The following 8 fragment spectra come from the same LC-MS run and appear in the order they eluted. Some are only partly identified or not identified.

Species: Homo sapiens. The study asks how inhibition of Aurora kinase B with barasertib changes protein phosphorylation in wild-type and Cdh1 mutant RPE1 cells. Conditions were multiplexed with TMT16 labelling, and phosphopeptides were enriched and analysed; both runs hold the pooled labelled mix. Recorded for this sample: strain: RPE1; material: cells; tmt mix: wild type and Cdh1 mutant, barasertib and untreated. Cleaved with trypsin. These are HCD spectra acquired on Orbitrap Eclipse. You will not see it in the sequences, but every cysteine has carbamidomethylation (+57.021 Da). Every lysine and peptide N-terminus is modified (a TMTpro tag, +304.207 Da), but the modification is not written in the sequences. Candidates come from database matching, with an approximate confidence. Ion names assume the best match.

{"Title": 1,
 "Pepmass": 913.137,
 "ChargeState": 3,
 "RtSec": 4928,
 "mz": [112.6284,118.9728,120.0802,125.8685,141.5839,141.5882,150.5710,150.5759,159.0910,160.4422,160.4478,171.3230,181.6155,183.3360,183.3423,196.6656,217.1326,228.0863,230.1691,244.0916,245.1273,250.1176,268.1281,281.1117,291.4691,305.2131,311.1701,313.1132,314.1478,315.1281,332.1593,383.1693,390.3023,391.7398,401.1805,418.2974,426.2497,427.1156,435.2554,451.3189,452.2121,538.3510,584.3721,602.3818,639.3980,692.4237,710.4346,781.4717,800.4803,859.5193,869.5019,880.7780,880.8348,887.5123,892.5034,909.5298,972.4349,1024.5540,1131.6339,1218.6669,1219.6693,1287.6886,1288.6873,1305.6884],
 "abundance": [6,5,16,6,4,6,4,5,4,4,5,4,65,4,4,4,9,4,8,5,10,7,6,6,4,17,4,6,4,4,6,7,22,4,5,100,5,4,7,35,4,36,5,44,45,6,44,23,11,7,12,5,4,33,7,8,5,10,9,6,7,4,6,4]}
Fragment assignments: 120.0802 [immonium F] | 217.1326 [int. PF-CO] | 244.0916 [int. QD] | 245.1273 [int. PF] | 305.2131 [intact tag] | 314.1478 [int. SPF-H2O] | 315.1281 [int. DQA] | 332.1593 [int. SPF] | 390.3023 [a(1)] | 418.2974 [b(1)] | 451.3189 [y(1)] | 538.3510 [y(2)] | 584.3721 [b(3)-H2O] | 602.3818 [b(3)] | 639.3980 [y(3)] | 692.4237 [y(4)-H2O] | 710.4346 [y(4)] | 781.4717 [y(5)] | 800.4803 [b(5)] | 859.5193 [a(6)] | 869.5019 [b(6)-H2O] | 887.5123 [b(6)] | 892.5034 [y(6)-NH3] | 909.5298 [y(6)] | 1024.5540 [y(7)] | 1131.6339 [b(8)] | 1218.6669 [b(9)] | 1219.6693 [b(9) M+1] | 1287.6886 [b(10)-H2O] | 1305.6884 [b(10)]
Peptide: LPSPTSPFSSLS(ph)QDQAATSK
Estimated probability: 90%
Runners-up: LPSPTSPFSS(ph)LSQDQAATSK (10%)
Too few site-determining ions to place the modification firmly.
Formula: C104[13C]14H192N25[15N]4O42P | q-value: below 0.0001 | From protein: LIM domain only protein 7 (LMO7, Q8WWI1)

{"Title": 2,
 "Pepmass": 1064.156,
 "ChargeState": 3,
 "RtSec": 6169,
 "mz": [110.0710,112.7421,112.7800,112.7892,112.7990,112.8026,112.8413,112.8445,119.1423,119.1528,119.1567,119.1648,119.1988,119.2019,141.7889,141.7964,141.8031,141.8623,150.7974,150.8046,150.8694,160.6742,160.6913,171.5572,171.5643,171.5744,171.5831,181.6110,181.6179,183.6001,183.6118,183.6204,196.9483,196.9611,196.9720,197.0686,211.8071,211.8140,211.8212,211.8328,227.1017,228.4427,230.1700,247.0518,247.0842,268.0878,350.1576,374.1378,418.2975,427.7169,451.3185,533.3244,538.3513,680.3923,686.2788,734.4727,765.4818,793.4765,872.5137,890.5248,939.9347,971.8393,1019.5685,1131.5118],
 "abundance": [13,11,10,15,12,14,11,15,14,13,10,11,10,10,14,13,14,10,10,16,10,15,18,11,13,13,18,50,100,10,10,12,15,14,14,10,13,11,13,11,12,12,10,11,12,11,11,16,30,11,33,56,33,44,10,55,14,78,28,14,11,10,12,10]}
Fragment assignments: 110.0710 [immonium H] | 374.1378 [int. PEM(ox)] | 418.2975 [b(1)] | 451.3185 [y(1)] | 533.3244 [b(2)] | 538.3513 [y(2)] | 680.3923 [b(3)] | 734.4727 [y(4)] | 765.4818 [a(4)] | 793.4765 [b(4)] | 872.5137 [b(5)-H2O] | 890.5248 [b(5)] | 1019.5685 [b(6)]
Peptide: LDFLPEM(ox)MVDHCSLNS(ph)S(ph)PVSK
Estimated probability: 40%
Runners-up: LDFLPEM(ox)MVDHCS(ph)LNSS(ph)PVSK (30%); LDFLPEMM(ox)VDHCS(ph)LNS(ph)SPVSK (10%); LDFLPEM(ox)MVDHCS(ph)LNS(ph)SPVSK (5%)
Too few site-determining ions to place the modification firmly.
From protein: Isoform 4 of CUGBP Elav-like family member 1 (CELF1, Q92879-4)

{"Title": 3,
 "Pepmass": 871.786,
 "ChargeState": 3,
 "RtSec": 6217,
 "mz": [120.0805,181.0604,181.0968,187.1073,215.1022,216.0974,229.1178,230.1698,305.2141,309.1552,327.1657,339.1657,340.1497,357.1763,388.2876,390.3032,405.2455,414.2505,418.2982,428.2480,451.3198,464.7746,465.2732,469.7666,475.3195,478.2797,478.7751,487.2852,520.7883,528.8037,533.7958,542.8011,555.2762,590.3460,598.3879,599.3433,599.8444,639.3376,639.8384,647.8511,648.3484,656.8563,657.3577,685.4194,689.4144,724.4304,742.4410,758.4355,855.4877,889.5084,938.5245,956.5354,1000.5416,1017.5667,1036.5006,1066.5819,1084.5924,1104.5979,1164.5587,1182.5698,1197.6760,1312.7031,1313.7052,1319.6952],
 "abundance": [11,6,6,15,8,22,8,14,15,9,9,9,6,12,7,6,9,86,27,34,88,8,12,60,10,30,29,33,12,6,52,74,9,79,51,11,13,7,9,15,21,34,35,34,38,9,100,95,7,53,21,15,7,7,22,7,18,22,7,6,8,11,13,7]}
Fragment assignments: 120.0805 [immonium F] | 187.1073 [int. VS] | 215.1022 [int. DV] | 216.0974 [int. SQ] | 229.1178 [int. ID] | 305.2141 [intact tag] | 309.1552 [int. PTQ-H2O] | 327.1657 [int. PTQ] | 357.1763 [int. QID] | 390.3032 [a(1)] | 418.2982 [b(1)] | 451.3198 [y(1)] | 475.3195 [b(2)] | 555.2762 [int. PTQID] | 590.3460 [b(3)] | 598.3879 [y(2)] | 685.4194 [y(3)] | 689.4144 [b(4)] | 724.4304 [y(4)-H2O] | 742.4410 [y(4)] | 758.4355 [b(5)-H3PO4] | 855.4877 [b(6)-H3PO4] | 889.5084 [y(5)] | 956.5354 [b(7)-H3PO4] | 1000.5416 [y(6)-NH3] | 1017.5667 [y(6)] | 1036.5006 [b(7)-H2O] | 1084.5924 [b(8)-H3PO4] | 1104.5979 [y(7)] | 1164.5587 [b(8)-H2O] | 1182.5698 [b(8)] | 1197.6760 [b(9)-H3PO4] | 1312.7031 [b(10)-H3PO4] | 1313.7052 [b(10)-H3PO4 M+1]
Peptide: LGDVS(ph)PTQIDVSQFGSFK
Estimated probability: 99%
Formula: C102[13C]14H184N23[15N]4O38P | From protein: Microtubule-associated protein 1B (MAP1B, P46821)

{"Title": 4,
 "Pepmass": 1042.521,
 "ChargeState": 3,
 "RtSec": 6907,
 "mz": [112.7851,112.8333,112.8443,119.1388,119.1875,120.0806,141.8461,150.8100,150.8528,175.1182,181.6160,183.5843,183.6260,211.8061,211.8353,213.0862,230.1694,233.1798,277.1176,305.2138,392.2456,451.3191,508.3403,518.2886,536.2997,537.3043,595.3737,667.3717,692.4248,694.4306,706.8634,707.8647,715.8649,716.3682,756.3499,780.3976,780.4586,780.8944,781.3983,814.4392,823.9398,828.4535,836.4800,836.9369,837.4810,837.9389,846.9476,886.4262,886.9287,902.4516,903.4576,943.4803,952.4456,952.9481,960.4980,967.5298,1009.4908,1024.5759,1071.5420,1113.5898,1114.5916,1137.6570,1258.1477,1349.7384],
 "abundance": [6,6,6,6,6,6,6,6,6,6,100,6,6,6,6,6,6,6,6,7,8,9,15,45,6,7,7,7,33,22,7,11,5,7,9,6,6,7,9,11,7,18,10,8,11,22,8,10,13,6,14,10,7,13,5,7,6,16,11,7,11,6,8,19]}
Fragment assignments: 120.0806 [immonium F] | 305.2138 [intact tag] | 392.2456 [b(1)] | 451.3191 [y(1)] | 508.3403 [y(2)] | 518.2886 [b(3)-H3PO4] | 595.3737 [y(3)] | 692.4248 [y(4)] | 836.4800 [y(6)] | 1071.5420 [y(17)-H2O^2]
Peptide: SGS(ph)PRPTEPTDFLMLFEGSPSGK
Estimated probability: 45%
Runners-up: SGSPRPTEPT(ph)DFLMLFEGSPSGK (20%); SGSPRPTEPTDFLMLFEGS(ph)PSGK (15%); SGSPRPT(ph)EPTDFLMLFEGSPSGK (10%)
Too few site-determining ions to place the modification firmly.
From protein: Centrosomal protein of 131 kDa (CEP131, Q9UPN4)

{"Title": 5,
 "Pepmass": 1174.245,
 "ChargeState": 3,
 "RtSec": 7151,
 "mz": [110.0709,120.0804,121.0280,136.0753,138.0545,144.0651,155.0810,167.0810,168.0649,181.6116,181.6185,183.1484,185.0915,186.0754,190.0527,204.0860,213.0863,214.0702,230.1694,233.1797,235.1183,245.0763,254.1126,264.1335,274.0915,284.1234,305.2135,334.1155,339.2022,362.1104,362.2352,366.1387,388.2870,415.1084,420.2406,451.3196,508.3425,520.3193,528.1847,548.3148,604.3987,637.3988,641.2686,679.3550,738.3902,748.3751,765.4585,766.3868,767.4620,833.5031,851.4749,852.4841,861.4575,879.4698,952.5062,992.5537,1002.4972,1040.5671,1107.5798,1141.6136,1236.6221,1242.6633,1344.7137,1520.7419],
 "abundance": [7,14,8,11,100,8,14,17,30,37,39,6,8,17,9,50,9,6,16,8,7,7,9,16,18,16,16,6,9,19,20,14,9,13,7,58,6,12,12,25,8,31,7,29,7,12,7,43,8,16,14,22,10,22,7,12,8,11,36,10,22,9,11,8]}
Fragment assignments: 284.1234 [int. EPG] | 305.2135 [intact tag] | 362.1104 [int. PPS(ph)] | 362.2352 [b(1)] | 451.3196 [y(1)] | 520.3193 [a(2)] | 548.3148 [b(2)] | 637.3988 [y(2)] | 679.3550 [b(3)] | 738.3902 [a(4)] | 748.3751 [b(4)-H2O] | 765.4585 [y(3)] | 766.3868 [b(4)] | 851.4749 [a(5)] | 852.4841 [y(4)] | 861.4575 [b(5)-H2O] | 879.4698 [b(5)] | 952.5062 [y(15)-H3PO4^2] | 992.5537 [b(6)] | 1040.5671 [y(6)] | 1107.5798 [b(7)] | 1141.6136 [y(7)] | 1236.6221 [b(8)] | 1242.6633 [y(8)]
Peptide: GWMSILDEPGEPPS(ph)PSLTTTSTSQWK
Estimated probability: 65%
Runners-up: GWMSILDEPGEPPSPS(ph)LTTTSTSQWK (20%); GWMSILDEPGEPPSPSLT(ph)TTSTSQWK (15%)
Too few site-determining ions to place the modification firmly.
From protein: TRIO and F-actin-binding protein (TRIOBP, Q9H2D6)

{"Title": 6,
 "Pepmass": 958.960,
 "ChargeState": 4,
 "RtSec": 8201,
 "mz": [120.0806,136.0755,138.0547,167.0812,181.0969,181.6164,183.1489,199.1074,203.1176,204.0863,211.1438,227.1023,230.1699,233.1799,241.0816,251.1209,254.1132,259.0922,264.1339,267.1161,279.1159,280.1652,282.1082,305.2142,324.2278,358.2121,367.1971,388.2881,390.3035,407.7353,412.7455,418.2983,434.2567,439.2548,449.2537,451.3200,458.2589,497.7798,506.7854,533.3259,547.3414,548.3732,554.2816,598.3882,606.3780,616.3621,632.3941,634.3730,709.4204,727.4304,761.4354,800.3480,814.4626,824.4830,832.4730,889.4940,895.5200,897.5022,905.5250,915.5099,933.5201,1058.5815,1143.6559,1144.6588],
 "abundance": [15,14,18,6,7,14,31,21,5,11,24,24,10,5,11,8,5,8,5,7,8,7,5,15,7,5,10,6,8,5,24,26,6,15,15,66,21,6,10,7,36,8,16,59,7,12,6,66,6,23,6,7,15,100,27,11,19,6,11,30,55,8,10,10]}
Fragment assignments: 120.0806 [immonium F] | 136.0755 [immonium Y] | 181.0969 [int. PT-H2O] | 183.1489 [int. PL-CO] | 199.1074 [int. PT] | 211.1438 [int. PL] | 227.1023 [int. PE] | 251.1209 [int. FM-CO] | 279.1159 [int. FM] | 305.2142 [intact tag] | 324.2278 [int. PLL] | 358.2121 [int. PIF] | 390.3035 [a(1)] | 412.7455 [y(4)^2] | 418.2983 [b(1)] | 439.2548 [y(5)-H2O^2] | 451.3200 [y(1)] | 547.3414 [b(2)] | 554.2816 [int. PLLDD] | 598.3882 [y(2)] | 606.3780 [a(3)] | 616.3621 [b(3)-H2O] | 634.3730 [b(3)] | 709.4204 [y(3)-H2O] | 727.4304 [y(3)] | 814.4626 [b(5)-H2O] | 824.4830 [y(4)] | 832.4730 [b(5)] | 895.5200 [y(5)] | 905.5250 [a(6)] | 915.5099 [b(6)-H2O] | 933.5201 [b(6)] | 1058.5815 [y(6)] | 1143.6559 [b(8)] | 1144.6588 [b(8) M+1]
Peptide: LESPTTPLLDDMDGSQDS(ph)PIFMYAPEFK
Estimated probability: 70%
Runners-up: LESPTTPLLDDMDGS(ph)QDSPIFMYAPEFK (15%)
Too few site-determining ions to place the modification firmly.
From protein: Thioredoxin-interacting protein (TXNIP, Q9H3M7)

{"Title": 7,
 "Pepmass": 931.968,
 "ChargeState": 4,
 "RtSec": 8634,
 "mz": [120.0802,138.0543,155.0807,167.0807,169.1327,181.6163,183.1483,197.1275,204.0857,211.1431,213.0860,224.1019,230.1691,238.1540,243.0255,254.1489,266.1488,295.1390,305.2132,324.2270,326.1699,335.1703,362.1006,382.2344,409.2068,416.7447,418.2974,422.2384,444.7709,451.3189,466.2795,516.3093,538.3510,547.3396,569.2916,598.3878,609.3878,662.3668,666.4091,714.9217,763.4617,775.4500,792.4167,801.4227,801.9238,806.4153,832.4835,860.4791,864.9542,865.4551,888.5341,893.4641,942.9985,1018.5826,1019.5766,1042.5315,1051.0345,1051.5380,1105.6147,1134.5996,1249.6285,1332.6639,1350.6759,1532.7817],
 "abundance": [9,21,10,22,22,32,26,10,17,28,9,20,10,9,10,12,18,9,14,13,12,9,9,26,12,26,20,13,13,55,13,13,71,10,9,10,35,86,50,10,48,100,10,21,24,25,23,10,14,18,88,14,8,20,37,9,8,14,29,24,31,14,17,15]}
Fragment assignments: 155.0807 [int. PG] | 169.1327 [int. PV-CO] | 183.1483 [int. PL-CO] | 197.1275 [int. PV] | 211.1431 [int. PL] | 213.0860 [int. DP] | 254.1489 [int. PVG] | 305.2132 [intact tag] | 324.2270 [int. PLL] | 326.1699 [int. DPL] | 362.1006 [int. MDD] | 382.2344 [y(5)^2] | 416.7447 [y(6)-H3PO4^2] | 418.2974 [b(1)] | 451.3189 [y(1)] | 466.2795 [y(7)-H3PO4^2] | 538.3510 [y(2)] | 547.3396 [b(2)] | 569.2916 [int. PVGVTD] | 609.3878 [y(3)] | 662.3668 [b(3)] | 666.4091 [y(4)] | 714.9217 [y(12)-H3PO4^2] | 763.4617 [y(5)] | 775.4500 [b(4)] | 832.4835 [y(6)-H3PO4] | 888.5341 [b(5)] | 1018.5826 [y(8)-H3PO4] | 1019.5766 [b(6)] | 1105.6147 [y(9)-H3PO4] | 1134.5996 [b(7)] | 1249.6285 [b(8)] | 1332.6639 [b(9)-H2O] | 1350.6759 [b(9)] | 1532.7817 [b(11)-H3PO4]
Peptide: LEDILMDDTLS(ph)PVGVTDPLLSSVS(ph)PGASK
Estimated probability: 98%
Formula: C144[13C]14H266N32[15N]4O59P2S | From protein: Microphthalmia-associated transcription factor (MITF, O75030)

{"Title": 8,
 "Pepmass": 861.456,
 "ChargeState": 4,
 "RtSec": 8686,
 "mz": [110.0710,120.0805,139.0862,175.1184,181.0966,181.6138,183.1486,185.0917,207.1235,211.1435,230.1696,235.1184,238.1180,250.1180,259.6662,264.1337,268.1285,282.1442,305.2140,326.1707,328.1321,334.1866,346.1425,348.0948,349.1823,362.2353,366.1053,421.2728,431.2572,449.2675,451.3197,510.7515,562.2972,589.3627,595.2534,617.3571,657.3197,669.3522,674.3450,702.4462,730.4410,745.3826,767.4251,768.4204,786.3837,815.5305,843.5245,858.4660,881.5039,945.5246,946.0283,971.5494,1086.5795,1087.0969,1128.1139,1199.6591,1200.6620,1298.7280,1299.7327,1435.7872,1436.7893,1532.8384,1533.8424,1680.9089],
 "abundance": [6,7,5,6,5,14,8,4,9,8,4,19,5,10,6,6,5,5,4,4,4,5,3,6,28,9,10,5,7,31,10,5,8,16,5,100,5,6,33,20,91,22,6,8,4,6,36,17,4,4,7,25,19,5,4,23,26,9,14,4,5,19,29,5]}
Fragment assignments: 110.0710 [immonium H] | 120.0805 [immonium F] | 175.1184 [y(1)] | 183.1486 [int. LP-CO] | 185.0917 [int. SP] | 207.1235 [int. PH-CO] | 211.1435 [int. LP] | 235.1184 [int. PH] | 305.2140 [intact tag] | 326.1707 [int. PLD] | 328.1321 [int. PTM(ox)-H2O] | 334.1866 [int. PHV] | 346.1425 [int. PTM(ox)] | 348.0948 [int. PST(ph)-H2O] | 349.1823 [y(3)] | 362.2353 [b(1)] | 366.1053 [int. PST(ph)] | 421.2728 [a(2)] | 431.2572 [b(2)-H2O] | 449.2675 [b(2)] | 562.2972 [int. PHVLD] | 589.3627 [a(4)] | 617.3571 [b(4)] | 657.3197 [y(6)-NH3] | 674.3450 [y(6)] | 702.4462 [a(5)] | 730.4410 [b(5)] | 745.3826 [y(7)] | 815.5305 [a(6)] | 843.5245 [b(6)] | 858.4660 [y(8)] | 945.5246 [y(17)^2] | 946.0283 [y(17)^2 M+1] | 971.5494 [y(9)] | 1086.5795 [y(10)] | 1199.6591 [y(11)] | 1200.6620 [y(11) M+1] | 1298.7280 [y(12)] | 1299.7327 [y(12) M+1] | 1435.7872 [y(13)] | 1436.7893 [y(13) M+1] | 1532.8384 [y(14)] | 1533.8424 [y(14) M+1]
Peptide: GSPALLPST(ph)PTM(ox)PLFPHVLDLLAPLDSSR
Estimated probability: 65%
Runners-up: GSPALLPS(ph)TPTM(ox)PLFPHVLDLLAPLDSSR (25%); GSPALLPSTPT(ph)M(ox)PLFPHVLDLLAPLDSSR (10%)
Too few site-determining ions to place the modification firmly.
From protein: Zinc finger CCCH domain-containing protein 7B (ZC3H7B, Q9UGR2)